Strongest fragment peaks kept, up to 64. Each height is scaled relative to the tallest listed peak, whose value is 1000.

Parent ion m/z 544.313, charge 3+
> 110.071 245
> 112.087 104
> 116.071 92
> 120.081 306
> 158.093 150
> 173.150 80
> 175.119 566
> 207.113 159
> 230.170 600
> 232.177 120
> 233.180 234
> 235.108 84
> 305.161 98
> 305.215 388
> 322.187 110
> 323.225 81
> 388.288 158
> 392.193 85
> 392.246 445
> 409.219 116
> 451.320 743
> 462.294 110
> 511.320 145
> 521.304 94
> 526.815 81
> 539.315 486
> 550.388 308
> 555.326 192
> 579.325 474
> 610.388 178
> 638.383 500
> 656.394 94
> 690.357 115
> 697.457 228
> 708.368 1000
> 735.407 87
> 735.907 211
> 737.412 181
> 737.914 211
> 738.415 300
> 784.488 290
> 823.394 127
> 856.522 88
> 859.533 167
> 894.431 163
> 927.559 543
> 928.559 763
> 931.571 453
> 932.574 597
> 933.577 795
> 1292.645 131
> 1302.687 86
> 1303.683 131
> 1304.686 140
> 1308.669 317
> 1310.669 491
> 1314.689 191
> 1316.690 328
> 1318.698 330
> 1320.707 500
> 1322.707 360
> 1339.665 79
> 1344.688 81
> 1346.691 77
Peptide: (+304.21)-K(+304.21)ADEGISFR
Conf.: 0.99
PTMs: a TMTpro tag on the N-terminus and a TMTpro tag on K1; Molecular formula: C60[13C]14H121N15[15N]4O21; Share of listed intensity explained: 24%; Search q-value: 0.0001; Neutral mass: 1629.917 Da; Termini: one end was not made by the enzyme; Order not fixed by the main ion series: none
Peak assignments: 175.119 (y1) | 322.187 (y2) | 409.219 (y3) | 579.325 (y5) | 708.368 (y6) | 823.394 (y7) | 894.431 (y8) | 462.294 (b3++) | 526.815 (b4++) | 555.326 (b5++) | 158.093 (y1-NH3) | 305.161 (y2-NH3) | 392.193 (y3-NH3) | 690.357 (y6-H2O) | 112.087 (immonium R-NH3) | 120.081 (immonium F) | 305.215 (tag ion)

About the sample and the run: Taxon: Homo sapiens. The sample: strain: LNCaP; material: nuclear lysate. Digestion: trypsin. Run on Orbitrap Exploris 480, fragmented with HCD.